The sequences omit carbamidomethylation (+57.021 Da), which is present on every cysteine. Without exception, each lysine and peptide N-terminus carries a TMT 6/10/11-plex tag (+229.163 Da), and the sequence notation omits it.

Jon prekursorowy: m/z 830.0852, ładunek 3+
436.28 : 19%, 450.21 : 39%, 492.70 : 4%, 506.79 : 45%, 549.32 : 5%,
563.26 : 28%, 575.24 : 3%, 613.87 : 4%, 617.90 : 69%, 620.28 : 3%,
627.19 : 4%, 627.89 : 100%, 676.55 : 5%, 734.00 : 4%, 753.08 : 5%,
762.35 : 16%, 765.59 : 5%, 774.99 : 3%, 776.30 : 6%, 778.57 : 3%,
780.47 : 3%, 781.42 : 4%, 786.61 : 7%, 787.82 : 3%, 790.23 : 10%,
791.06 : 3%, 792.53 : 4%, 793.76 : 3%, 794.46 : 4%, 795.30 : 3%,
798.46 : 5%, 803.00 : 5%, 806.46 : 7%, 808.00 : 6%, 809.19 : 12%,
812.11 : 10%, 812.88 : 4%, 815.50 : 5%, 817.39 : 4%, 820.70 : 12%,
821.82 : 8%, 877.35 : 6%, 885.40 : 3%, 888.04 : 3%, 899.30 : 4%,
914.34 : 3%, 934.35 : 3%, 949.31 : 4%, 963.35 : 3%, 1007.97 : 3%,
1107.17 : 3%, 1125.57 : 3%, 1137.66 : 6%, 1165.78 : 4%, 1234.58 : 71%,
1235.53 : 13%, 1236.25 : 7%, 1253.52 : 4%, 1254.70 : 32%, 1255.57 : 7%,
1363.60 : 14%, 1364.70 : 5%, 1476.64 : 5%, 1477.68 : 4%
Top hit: SYPGAGHLIEPPYSPLCSASR (very likely)
Chemical formula: C108[13C]4H171N28[15N]O33S | Calculated mass: 2487.2419 Da | Mass error: -3.3 ppm | Organism: Rattus norvegicus | Precursor neutral mass: 2487.234 Da | Order not shown by the fragments: S1-G6, P12-Y13, P15-R21
Fragment assignments: 627.89 is b10(2+); 1234.58 is y11; 617.90 is y11(2+); 506.79 is b8(2+); 450.21 is b7(2+); 1254.70 is b10; 563.26 is b9(2+) or y5-17; 762.35 is b6; 1363.60 is y12; 1235.53 is y11+i; 790.23 is y7; 1255.57 is b10+i; 806.46 is b13(2+); 877.35 is y8; 1137.66 is y10; 1476.64 is y13; 676.55 is b11(2+); 1364.70 is y12+i; 549.32 is a3; 1477.68 is y13+i; 791.06 is y7+i; 1125.57 is b9

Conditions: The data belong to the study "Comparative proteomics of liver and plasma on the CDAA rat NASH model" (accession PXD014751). Origin (species): Rattus norvegicus. Experimental condition: strain: Han Wistar (RjHan:WI); time: 12 weeks on diet; diet: CDAA and CSAA animals mixed in one TMT plex. The digestion used trypsin. The mass spectrometer used was Orbitrap Fusion Lumos, with CID as the fragmentation method. MS2 resolution: low (0.5 m/z tolerance).